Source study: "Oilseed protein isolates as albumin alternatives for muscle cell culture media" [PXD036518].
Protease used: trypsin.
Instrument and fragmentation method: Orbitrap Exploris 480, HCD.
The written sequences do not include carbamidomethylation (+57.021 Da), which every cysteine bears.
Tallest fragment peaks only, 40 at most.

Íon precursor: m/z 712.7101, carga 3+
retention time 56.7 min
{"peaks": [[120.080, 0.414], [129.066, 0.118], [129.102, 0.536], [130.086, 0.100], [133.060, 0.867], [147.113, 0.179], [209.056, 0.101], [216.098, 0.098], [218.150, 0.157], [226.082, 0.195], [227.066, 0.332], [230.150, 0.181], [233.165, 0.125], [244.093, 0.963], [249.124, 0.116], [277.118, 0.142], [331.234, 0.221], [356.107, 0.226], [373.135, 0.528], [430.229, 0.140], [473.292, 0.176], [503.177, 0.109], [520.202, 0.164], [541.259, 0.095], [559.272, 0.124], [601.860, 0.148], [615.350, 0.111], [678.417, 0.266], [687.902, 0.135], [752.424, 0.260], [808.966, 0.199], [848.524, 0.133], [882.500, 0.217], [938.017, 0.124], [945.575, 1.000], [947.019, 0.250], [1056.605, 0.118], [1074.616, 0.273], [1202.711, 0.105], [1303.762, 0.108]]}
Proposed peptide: DQEFIEATKEPGITFVLAK (prob. 0.99)
Chemical formula: C98H154N22O31 | Theoretical neutral mass: 2135.1150 Da | Precursor mass error: -3.1 ppm | Intensity explained: 85% | Residues the ladder does not order: D1-Q2, G12-I13, T14-V16
Marked peaks: 945.575 [y9], 244.093 [b2], 129.102 [y1-H2O], 373.135 [b3], 120.080 [imm. F], 227.066 [b2-NH3], 1074.616 [y10], 678.417 [y6], 752.424 [y14++], 947.019 [y17++], 356.107 [b3-NH3], 331.234 [y3], 882.500 [y16++], 808.966 [y15++], 226.082 [b2-H2O], 230.150 [internal-TK], 147.113 [y1], 473.292 [y9++], 520.202 [b4], 218.150 [y2], 601.860 [y11++], 277.118 [internal-EF], 430.229 [internal-EATK], 687.902 [y13++], 848.524 [y8], 938.017 [y17-H2O++], 1056.605 [y10-H2O], 249.124 [internal-TF], 615.350 [internal-PGITFV], 503.177 [b4-NH3], 1303.762 [y12], 1202.711 [y11], 130.086 [y1-NH3], 216.098 [a2]